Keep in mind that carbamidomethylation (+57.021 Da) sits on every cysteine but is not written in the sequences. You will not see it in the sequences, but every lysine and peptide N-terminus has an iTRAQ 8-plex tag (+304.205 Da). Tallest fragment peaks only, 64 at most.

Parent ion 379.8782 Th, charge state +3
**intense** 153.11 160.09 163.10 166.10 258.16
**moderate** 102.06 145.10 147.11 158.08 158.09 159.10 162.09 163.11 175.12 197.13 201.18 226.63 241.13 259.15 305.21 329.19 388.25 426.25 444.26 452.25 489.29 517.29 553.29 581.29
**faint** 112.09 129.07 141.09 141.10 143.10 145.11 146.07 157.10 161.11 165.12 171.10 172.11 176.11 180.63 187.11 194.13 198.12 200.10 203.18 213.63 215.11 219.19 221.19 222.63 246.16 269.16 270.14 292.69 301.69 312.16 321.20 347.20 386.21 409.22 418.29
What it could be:
1. M(+15.99)EIPATR, probability 0.99
Formula: C41[13C]7H84N13[15N]O15S
Precursor error: -3.4 ppm
Intensity explained: 26%
Bonds covered: 5 of 6
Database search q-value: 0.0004
Organism: Microcystis aeruginosa
Ions assigned: y2-H2O = 258.16; y4 = 444.26; b1 = 452.25; y4-H2O = 426.25; y1 = 175.12; b2 = 581.29; b2-CH4SO = 517.29; immonium E = 102.06; a2 = 553.29; y3-H2O = 329.19; y1-NH3 = 158.09; immonium R-NH3 = 112.09; y4 2+ = 222.63; PAT internal = 270.14; y3 = 347.20; y4-H2O 2+ = 213.63

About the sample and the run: Sample from Microcystis aeruginosa. Protease: trypsin. Spectra were recorded on Q Exactive HF using HCD fragmentation.